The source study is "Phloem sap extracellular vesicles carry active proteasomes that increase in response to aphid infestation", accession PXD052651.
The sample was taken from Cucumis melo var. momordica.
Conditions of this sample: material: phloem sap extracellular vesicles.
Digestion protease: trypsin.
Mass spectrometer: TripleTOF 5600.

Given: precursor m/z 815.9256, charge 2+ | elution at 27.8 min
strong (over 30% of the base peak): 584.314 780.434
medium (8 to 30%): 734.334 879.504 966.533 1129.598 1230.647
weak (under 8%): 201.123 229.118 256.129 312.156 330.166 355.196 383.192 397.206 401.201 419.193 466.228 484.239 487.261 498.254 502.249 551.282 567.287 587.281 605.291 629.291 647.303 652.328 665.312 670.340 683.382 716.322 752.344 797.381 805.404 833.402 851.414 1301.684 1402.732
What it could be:
  EVTATYSVPVPPNTR - 99%
Molecular formula: C72H115N19O24
Monoisotopic mass: 1629.8362 Da
Mass error: +0.3 ppm
Share of listed intensity explained: 87%
Cleavages seen: 10 of 14
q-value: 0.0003
From protein: Agglutinin domain-containing protein (E5676_scaffold266G001170, A0A5A7TF97)
Location: 393-407
Observed mass: 1629.837 Da
Peak identities: 201.123 [a2] | 229.118 [b2] | 312.156 [b3-H2O] | 330.166 [b3] | 383.192 [b4-H2O] | 401.201 [b4] | 484.239 [b5-H2O] | 487.261 [y4] | 502.249 [b5] | 567.287 [y5-NH3] | 584.314 [y5] | 647.303 [b6-H2O] | 665.312 [b6] | 683.382 [y6] | 734.334 [b7-H2O] | 752.344 [b7] | 780.434 [y7] | 833.402 [b8-H2O] | 851.414 [b8] | 879.504 [y8] | 966.533 [y9] | 1129.598 [y10] | 1230.647 [y11] | 1301.684 [y12] | 1402.732 [y13]